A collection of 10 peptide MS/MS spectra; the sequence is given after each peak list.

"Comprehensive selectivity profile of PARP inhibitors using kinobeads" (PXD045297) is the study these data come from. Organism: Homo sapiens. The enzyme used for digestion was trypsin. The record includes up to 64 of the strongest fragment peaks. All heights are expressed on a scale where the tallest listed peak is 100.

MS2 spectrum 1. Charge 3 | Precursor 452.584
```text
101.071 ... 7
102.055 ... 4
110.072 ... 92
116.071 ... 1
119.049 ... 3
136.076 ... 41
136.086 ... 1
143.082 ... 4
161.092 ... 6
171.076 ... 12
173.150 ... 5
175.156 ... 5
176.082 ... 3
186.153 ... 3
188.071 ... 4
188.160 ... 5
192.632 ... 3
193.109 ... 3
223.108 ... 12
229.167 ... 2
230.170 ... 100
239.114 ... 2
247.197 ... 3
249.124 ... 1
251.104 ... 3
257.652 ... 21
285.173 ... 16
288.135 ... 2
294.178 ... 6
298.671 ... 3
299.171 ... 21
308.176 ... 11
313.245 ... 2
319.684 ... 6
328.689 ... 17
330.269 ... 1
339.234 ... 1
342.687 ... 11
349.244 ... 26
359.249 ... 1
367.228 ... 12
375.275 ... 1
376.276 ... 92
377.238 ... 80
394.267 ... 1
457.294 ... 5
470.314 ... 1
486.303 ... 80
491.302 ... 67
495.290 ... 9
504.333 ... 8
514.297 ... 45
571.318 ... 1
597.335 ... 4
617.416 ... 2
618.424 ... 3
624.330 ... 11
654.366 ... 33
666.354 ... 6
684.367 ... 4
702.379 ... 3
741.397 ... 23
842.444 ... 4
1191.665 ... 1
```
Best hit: [TMT6plex]-FHTSYDK[TMT6plex], confident, 99%
Molecular formula: C57[13C]8H96N12[15N]2O17
Organism: Homo sapiens
Matched peaks:
110.072  imm. H
136.076  imm. Y
223.108  int. SY-CO
230.170  cleaved tag
239.114  int. HT
251.104  int. SY
257.652  b2²⁺
299.171  b3-H2O²⁺
308.176  b3²⁺
342.687  b4-H2O²⁺
349.244  a1
359.249  y1-NH3
376.276  y1
377.238  b1
486.303  a2
491.302  y2
514.297  b2
597.335  b3-H2O
654.366  y3
684.367  b4-H2O
702.379  b4
741.397  y4
842.444  y5

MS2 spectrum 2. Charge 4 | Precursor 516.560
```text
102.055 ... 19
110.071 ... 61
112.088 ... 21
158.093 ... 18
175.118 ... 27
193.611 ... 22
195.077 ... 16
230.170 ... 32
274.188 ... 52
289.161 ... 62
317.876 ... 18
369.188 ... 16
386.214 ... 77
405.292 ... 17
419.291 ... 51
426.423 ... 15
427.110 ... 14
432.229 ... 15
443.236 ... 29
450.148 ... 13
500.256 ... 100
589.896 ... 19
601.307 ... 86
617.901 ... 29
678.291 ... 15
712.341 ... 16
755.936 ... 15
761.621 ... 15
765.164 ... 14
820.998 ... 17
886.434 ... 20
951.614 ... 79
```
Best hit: [TMT6plex]-K[TMT6plex]LHNILGVETGGPGGR, confident, 99%
Molecular formula: C85[13C]8H157N25[15N]2O25
Organism: Homo sapiens
Matched peaks:
102.055  imm. E
110.071  imm. H
112.088  imm. R-NH3
158.093  y1-NH3
175.118  y1
193.611  y4²⁺
230.170  cleaved tag
289.161  y3
317.876  b4³⁺
369.188  y4-NH3
386.214  y4
419.291  b3²⁺
443.236  y5
500.256  y6
601.307  y7
617.901  b7²⁺
712.341  y8-H2O
886.434  y10
951.614  b4

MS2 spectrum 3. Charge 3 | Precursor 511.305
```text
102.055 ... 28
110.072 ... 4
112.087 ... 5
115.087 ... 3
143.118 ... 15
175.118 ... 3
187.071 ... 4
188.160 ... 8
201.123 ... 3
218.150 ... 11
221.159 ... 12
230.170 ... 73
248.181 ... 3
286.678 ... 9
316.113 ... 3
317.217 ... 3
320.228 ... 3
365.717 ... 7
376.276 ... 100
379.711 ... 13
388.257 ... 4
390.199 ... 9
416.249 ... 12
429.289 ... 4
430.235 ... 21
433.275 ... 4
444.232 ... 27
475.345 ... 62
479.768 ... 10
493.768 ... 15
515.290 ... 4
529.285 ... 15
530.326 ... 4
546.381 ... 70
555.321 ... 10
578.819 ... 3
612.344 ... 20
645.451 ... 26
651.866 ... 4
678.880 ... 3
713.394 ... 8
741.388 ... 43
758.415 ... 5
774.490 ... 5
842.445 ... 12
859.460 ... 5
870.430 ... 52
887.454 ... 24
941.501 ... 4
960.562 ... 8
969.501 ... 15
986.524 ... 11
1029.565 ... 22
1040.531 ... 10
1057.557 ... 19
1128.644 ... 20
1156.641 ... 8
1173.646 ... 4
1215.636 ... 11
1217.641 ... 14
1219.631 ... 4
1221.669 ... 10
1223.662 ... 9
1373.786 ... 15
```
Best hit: [TMT6plex]-WRGEEVAVK[TMT6plex], confident, 99%
Molecular formula: C64[13C]8H116N16[15N]2O18
Matched peaks:
102.055  imm. E
112.087  imm. R-NH3
187.071  int. GE
230.170  cleaved tag
286.678  b2²⁺
316.113  int. GEE
376.276  y1
379.711  b4²⁺
388.257  a1
416.249  b1
444.232  b5²⁺
475.345  y2
493.768  b6²⁺
529.285  b7²⁺
546.381  y3
555.321  b2-NH3
578.819  b8²⁺
612.344  b3-NH3
645.451  y4
741.388  b4-NH3
758.415  b4
774.490  y5
859.460  a5
870.430  b5-NH3
887.454  b5
960.562  y7
969.501  b6-NH3
986.524  b6
1029.565  a7
1040.531  b7-NH3
1057.557  b7
1156.641  b8

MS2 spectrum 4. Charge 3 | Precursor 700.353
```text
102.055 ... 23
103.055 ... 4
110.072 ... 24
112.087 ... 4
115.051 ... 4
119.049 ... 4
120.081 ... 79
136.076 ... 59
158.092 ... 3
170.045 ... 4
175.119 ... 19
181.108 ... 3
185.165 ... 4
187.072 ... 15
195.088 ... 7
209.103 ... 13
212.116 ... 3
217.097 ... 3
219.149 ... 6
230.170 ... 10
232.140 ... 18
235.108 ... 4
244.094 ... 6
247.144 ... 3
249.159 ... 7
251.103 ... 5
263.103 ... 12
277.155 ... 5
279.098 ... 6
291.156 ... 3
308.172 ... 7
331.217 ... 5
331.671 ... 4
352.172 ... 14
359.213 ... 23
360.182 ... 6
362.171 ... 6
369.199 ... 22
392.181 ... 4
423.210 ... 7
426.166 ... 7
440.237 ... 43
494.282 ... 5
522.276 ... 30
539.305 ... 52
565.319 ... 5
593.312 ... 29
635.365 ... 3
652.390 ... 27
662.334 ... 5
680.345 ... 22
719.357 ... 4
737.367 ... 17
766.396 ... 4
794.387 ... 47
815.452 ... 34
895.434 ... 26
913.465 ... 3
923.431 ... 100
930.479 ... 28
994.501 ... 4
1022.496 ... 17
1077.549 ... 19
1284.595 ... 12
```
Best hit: [TMT6plex]-EYASGGEVFDYLVAHGR, confident, 99%
Molecular formula: C92[13C]4H140N23[15N]O29
Matched peaks:
102.055  imm. E
110.072  imm. H
112.087  imm. R-NH3
115.051  int. GG
120.081  imm. F
136.076  imm. Y
158.092  y1-NH3
175.119  y1
181.108  int. AH-CO
187.072  int. GE
195.088  int. HG
209.103  int. AH
219.149  int. VF-CO
230.170  cleaved tag
232.140  y2
235.108  int. YA
244.094  int. GGE
247.144  int. VF
249.159  int. YL-CO
251.103  int. DY-CO
263.103  int. FD
277.155  int. YL
279.098  int. DY
308.172  int. VAH
331.217  a1
352.172  y3-NH3
359.213  b1
362.171  int. VFD
369.199  y3
392.181  int. DYL
423.210  y4-NH3
426.166  int. FDY
440.237  y4
494.282  a2
522.276  b2
539.305  y5
565.319  a3
593.312  b3
635.365  y6-NH3
652.390  y6
662.334  b4-H2O
680.345  b4
719.357  b5-H2O
737.367  b5
766.396  a6
794.387  b6
815.452  y7
895.434  a7
923.431  b7
930.479  y8
994.501  a8
1022.496  b8
1077.549  y9
1284.595  b10

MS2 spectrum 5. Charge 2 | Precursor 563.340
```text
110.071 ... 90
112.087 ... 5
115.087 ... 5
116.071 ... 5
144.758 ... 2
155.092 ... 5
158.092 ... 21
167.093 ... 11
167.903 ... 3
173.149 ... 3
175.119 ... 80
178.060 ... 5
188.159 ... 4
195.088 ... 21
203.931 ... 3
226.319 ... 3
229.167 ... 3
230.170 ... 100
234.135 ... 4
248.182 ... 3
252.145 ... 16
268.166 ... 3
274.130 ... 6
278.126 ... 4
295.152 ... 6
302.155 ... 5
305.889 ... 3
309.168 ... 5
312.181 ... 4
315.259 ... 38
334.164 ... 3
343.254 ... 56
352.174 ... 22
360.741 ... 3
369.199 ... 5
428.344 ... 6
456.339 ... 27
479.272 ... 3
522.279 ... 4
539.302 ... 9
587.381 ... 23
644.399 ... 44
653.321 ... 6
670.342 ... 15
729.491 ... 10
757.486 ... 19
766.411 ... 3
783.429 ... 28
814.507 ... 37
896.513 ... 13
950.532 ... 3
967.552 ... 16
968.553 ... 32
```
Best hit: [TMT6plex]-LIMGIGHR, confident, 99%
Molecular formula: C47[13C]4H89N14[15N]O11S
Organism: Homo sapiens
Matched peaks:
110.071  imm. H
112.087  imm. R-NH3
158.092  y1-NH3
167.093  int. GH-CO
175.119  y1
195.088  int. GH
230.170  cleaved tag
295.152  y2-NH3
302.155  int. IMG
312.181  y2
315.259  a1
343.254  b1
352.174  y3-NH3
369.199  y3
428.344  a2
456.339  b2
522.279  y5-NH3
539.302  y5
587.381  b3
644.399  b4
653.321  y6-NH3
670.342  y6
729.491  a5
757.486  b5
766.411  y7-NH3
783.429  y7
814.507  b6

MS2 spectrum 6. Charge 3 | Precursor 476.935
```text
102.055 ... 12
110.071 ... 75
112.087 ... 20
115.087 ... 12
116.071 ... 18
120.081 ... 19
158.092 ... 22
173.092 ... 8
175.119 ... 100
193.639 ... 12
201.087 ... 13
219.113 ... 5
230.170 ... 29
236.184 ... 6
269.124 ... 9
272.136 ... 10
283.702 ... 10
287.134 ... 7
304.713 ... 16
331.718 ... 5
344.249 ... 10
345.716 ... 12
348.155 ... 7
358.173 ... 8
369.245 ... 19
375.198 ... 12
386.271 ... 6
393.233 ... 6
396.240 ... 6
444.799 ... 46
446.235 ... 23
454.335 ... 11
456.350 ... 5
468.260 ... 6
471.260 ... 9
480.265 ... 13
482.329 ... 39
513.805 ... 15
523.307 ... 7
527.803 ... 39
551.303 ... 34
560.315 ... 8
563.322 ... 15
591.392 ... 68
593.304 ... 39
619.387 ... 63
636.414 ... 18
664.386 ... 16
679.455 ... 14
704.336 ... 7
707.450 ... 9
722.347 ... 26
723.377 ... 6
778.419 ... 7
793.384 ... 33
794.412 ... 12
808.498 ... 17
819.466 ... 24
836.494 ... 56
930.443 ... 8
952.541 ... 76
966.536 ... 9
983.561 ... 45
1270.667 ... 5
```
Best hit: [TMT6plex]-RLHAEFAAER, confident, 99%
Molecular formula: C60[13C]4H102N19[15N]O17
Organism: Homo sapiens
Matched peaks:
102.055  imm. E
110.071  imm. H
112.087  imm. R-NH3
120.081  imm. F
158.092  y1-NH3
173.092  int. AE-CO
175.119  y1
193.639  b1²⁺
201.087  int. AE
219.113  int. FA
230.170  cleaved tag
287.134  y2-NH3
345.716  b4-NH3²⁺
348.155  int. AEF
358.173  y3-NH3
375.198  y3
386.271  b1
446.235  y4
471.260  parent-NH3³⁺
482.329  b2-NH3
527.803  b7²⁺
563.322  b8²⁺
593.304  y5
619.387  b3-NH3
636.414  b3
679.455  a4
704.336  y6-H2O
707.450  b4
722.347  y6
793.384  y7
808.498  a5
819.466  b5-NH3
836.494  b5
930.443  y8
966.536  b6-NH3
983.561  b6

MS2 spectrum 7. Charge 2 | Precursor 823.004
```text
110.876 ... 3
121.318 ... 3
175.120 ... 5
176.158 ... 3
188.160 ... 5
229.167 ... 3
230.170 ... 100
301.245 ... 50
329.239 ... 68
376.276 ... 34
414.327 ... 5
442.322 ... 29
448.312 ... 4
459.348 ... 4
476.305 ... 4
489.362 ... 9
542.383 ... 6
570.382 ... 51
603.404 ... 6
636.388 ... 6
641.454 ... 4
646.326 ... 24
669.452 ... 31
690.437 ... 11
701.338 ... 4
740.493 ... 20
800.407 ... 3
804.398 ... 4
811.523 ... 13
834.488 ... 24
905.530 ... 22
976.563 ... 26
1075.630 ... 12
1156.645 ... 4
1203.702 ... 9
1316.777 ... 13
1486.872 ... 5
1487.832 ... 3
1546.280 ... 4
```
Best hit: [TMT6plex]-VIQVAAGSSNLK[TMT6plex], confident, 99%
Molecular formula: C67[13C]8H131N17[15N]2O21
Organism: Homo sapiens
Matched peaks:
230.170  cleaved tag
301.245  a1
329.239  b1
376.276  y1
414.327  a2
442.322  b2
489.362  y2
542.383  a3
570.382  b3
603.404  y3
641.454  a4
669.452  b4
690.437  y4
740.493  b5
811.523  b6
834.488  y6
905.530  y7
976.563  y8
1075.630  y9
1156.645  b10
1203.702  y10
1316.777  y11

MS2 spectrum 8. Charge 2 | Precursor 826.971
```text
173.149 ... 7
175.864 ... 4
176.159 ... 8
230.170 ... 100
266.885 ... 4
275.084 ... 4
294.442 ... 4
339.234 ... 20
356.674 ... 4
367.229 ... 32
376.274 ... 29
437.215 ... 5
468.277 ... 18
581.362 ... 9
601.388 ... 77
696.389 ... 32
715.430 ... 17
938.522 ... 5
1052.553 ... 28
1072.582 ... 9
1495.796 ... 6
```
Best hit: [TMT6plex]-HTLDELNPQK[TMT6plex], confident, 99%
Molecular formula: C67[13C]8H123N17[15N]2O22
Organism: Homo sapiens
Matched peaks:
230.170  cleaved tag
339.234  a1
367.229  b1
376.274  y1
468.277  b2
581.362  b3
601.388  y3
696.389  b4
715.430  y4
938.522  b6
1052.553  b7
1072.582  y7

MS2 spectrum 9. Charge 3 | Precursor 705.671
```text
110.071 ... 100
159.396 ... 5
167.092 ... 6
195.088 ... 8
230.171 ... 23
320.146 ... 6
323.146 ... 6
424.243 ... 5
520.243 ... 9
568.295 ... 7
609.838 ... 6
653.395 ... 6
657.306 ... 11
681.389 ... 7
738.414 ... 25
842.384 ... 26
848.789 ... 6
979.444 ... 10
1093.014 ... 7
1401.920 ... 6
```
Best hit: [TMT6plex]-HGSGLGHSSSHGQHGSGSGR, fairly confident, 90%
Molecular formula: C81[13C]4H132N33[15N]O30
Organism: Homo sapiens
Matched peaks:
110.071  imm. H
167.092  int. GH-CO
195.088  int. GH
230.171  cleaved tag
320.146  y7-H2O²⁺
323.146  int. HGQ
424.243  b2
520.243  y6
568.295  b4
653.395  a5
657.306  y7
681.389  b5
738.414  b6
842.384  y9
979.444  y10

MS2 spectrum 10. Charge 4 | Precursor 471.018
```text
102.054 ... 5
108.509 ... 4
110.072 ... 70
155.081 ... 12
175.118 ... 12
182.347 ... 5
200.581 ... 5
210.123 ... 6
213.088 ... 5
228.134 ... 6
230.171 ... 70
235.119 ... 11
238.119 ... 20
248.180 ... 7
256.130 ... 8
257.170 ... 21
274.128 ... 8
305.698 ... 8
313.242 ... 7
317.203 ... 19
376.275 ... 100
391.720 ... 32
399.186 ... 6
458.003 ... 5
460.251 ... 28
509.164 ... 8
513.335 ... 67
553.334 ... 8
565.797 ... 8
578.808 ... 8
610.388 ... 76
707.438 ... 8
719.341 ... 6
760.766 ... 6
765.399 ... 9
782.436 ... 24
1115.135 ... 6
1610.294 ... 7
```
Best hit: [TMT6plex]-SPRPDHPGTPPHK[TMT6plex], confident, 99%
Molecular formula: C78[13C]8H135N23[15N]2O22
Organism: Homo sapiens
Matched peaks:
110.072  imm. H
155.081  int. PG
213.088  int. PD
230.171  cleaved tag
235.119  int. HP
238.119  int. PGT-H2O
256.130  int. PGT
257.170  y2²⁺
305.698  y3²⁺
317.203  b1
376.275  y1
391.720  b5²⁺
460.251  b6²⁺
513.335  y2
553.334  b3-NH3
578.808  b9-H2O²⁺
610.388  y3
707.438  y4
782.436  b5